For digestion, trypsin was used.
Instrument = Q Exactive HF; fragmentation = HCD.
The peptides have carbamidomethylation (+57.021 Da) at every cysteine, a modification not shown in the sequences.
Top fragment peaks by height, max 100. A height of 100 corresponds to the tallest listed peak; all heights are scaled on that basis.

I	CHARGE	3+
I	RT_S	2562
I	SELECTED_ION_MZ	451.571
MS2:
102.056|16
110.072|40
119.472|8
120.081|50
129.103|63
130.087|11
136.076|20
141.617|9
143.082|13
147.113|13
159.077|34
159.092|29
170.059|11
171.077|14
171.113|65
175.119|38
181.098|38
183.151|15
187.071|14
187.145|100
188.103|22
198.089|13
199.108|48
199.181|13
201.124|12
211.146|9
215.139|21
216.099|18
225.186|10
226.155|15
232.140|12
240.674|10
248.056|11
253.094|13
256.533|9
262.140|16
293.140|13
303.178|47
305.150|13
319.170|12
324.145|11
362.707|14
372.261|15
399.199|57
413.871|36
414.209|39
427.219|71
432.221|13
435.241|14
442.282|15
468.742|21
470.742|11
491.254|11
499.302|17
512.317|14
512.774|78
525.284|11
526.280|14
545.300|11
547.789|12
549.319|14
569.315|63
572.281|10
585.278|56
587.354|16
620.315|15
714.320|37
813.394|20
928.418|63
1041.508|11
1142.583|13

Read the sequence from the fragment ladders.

Since the precursor at m/z 451.571 has charge 3+, its neutral mass is 1351.691 Da.

y-ion series, C-terminus onward, starting at 19.018 (water plus a proton):
y1 147.113: +128.095 = K
y2 262.140: +115.027 = D
y3 399.199: +137.059 = H
y4 585.278: +186.079 = W
y5 714.320: +129.042 = E
y6 813.394: +99.074 = V
y7 928.418: +115.024 = D
y8 1041.508: +113.090 = L/I
Taking the last y ion from MH+ leaves 311.19 = a gap, left open

That gives <gap 311.19>LDVEWHDK; these steps do not settle the rest. Read L as L or I.

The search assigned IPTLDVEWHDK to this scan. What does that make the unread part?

IPT weighs 311.185, for the gap of 311.19.
Whole peptide: calculated 1351.677 Da, measured 1351.691.

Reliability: high
Annotated peaks:
102.056	immonium E
110.072	immonium H
129.103	y1-H2O
130.087	y1-NH3
147.113	y1
159.092	immonium W
183.151	a2
211.146	b2
262.140	y2
293.140	y4^2+
399.199	y3
413.871	y10^3+
414.209	y10^3+ isotope
427.219	internal PTLD
585.278	y4
620.315	y10^2+
714.320	y5
813.394	y6
928.418	y7
1041.508	y8